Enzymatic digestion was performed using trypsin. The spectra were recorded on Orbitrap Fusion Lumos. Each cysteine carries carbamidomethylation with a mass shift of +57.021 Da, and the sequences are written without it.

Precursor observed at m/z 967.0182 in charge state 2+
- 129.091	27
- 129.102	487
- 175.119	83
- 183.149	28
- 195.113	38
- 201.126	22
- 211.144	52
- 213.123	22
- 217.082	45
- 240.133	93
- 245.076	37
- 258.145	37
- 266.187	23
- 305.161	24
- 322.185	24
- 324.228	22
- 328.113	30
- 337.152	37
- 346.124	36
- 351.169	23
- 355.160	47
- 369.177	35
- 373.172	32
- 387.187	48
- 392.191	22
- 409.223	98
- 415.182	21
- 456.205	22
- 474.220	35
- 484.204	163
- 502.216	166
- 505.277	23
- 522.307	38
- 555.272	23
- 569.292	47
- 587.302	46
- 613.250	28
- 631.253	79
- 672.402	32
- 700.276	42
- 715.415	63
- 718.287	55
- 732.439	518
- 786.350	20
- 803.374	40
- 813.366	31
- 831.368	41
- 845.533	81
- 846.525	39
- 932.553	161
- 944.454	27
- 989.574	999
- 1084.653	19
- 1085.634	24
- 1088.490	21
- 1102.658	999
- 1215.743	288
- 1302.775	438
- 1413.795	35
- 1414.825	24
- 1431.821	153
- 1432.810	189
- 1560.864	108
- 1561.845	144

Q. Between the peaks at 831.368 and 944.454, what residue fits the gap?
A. A residue mass of 113.084, that of leucine or isoleucine (L/I), matches the observed gap of 113.086.

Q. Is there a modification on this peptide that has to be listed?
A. Negative.

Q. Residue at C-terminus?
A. Arginine [R].

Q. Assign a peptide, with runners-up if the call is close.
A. DEKEESILGSIPLLSFR
Match confidence: 0.99
Next best: none close

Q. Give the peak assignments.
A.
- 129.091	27 none
- 129.102	487 none
- 175.119	83 y1
- 183.149	28 internal IP-CO
- 195.113	38 none
- 201.126	22 none
- 211.144	52 internal IP
- 213.123	22 none
- 217.082	45 a2
- 240.133	93 internal EK-H2O
- 245.076	37 b2
- 258.145	37 internal EK
- 266.187	23 none
- 305.161	24 y2-NH3
- 322.185	24 y2
- 324.228	22 internal IPL
- 328.113	30 internal EES-H2O
- 337.152	37 none
- 346.124	36 internal EES
- 351.169	23 none
- 355.160	47 b3-H2O
- 369.177	35 internal EKE-H2O
- 373.172	32 b3
- 387.187	48 internal EKE
- 392.191	22 y3-NH3
- 409.223	98 y3
- 415.182	21 none
- 456.205	22 none
- 474.220	35 a4
- 484.204	163 b4-H2O
- 502.216	166 b4
- 505.277	23 y4-NH3
- 522.307	38 y4
- 555.272	23 none
- 569.292	47 none
- 587.302	46 none
- 613.250	28 b5-H2O
- 631.253	79 b5
- 672.402	32 none
- 700.276	42 b6-H2O
- 715.415	63 y6-NH3
- 718.287	55 b6
- 732.439	518 y6
- 786.350	20 none
- 803.374	40 a7
- 813.366	31 b7-H2O
- 831.368	41 b7
- 845.533	81 y7
- 846.525	39 none
- 932.553	161 y8
- 944.454	27 b8
- 989.574	999 y9
- 1084.653	19 y10-H2O
- 1085.634	24 y10-NH3
- 1088.490	21 none
- 1102.658	999 y10
- 1215.743	288 y11
- 1302.775	438 y12
- 1413.795	35 y13-H2O
- 1414.825	24 none
- 1431.821	153 y13
- 1432.810	189 none
- 1560.864	108 y14
- 1561.845	144 none

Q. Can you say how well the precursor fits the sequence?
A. The theoretical value, m/z 967.0175, yields a relative error of +0.7 ppm.

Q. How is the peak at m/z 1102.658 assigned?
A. Peak m/z 1102.658 -> y10: the last 10 residues (LGSIPLLSFR), charge 1+.

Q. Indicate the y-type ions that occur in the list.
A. y1, y2, y3, y4, y6, y7, y8, y9, y10, y11, y12, y13 and y14.

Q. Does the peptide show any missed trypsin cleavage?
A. 1 altogether: after K3.